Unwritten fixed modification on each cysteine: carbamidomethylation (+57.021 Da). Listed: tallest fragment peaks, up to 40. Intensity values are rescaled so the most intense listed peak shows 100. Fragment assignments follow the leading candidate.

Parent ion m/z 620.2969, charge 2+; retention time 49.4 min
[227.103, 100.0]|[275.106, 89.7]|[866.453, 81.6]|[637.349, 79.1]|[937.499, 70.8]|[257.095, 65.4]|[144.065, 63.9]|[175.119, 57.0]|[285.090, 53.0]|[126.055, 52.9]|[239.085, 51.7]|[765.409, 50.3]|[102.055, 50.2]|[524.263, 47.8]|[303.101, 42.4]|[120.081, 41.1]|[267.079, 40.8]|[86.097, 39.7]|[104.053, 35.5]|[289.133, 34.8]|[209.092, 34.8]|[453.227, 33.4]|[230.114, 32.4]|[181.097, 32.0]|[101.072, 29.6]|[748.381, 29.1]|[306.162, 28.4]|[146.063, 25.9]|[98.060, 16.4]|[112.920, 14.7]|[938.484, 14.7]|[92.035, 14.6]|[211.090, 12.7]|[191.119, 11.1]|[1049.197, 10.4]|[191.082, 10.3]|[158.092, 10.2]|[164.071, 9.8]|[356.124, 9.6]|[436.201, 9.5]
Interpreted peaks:
ion	m/z
y1 +R	175.119
y2 +M	306.162
y3 +F	453.227
y4 +A	524.263
y5 +L	637.349
y6 +Q	765.409
y7 +T	866.453
y8 +A	937.499
b2 +[Acetyl]-EM	303.101
y1-NH3	158.092
y2-NH3	289.133
y3-NH3	436.201
y6-NH3	748.381
b2-H2O	285.090
b3-H2O	356.124
a1	144.065
a2	275.106
int. TQ	230.114
imm. L/I	86.097
imm. Q	101.072
imm. E	102.055
imm. M	104.053
imm. F	120.081
Ranked matches:
- [Acetyl]-EMATQLAFMR (confidence 99%)
Calculated mass: 1238.5788 Da; Share of listed intensity explained: 66%; Backbone bonds with an ion: 8 of 9; Organism: Homo sapiens; Precursor neutral mass: 1238.579 Da

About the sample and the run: Sampled organism(s): Homo sapiens. Conditions of this sample: health: Merkel cell carcinoma; material: extracellular vesicles (exosomes) from cell culture; strain: MCC26. The sample was digested using trypsin. Peptide fragmentation: HCD.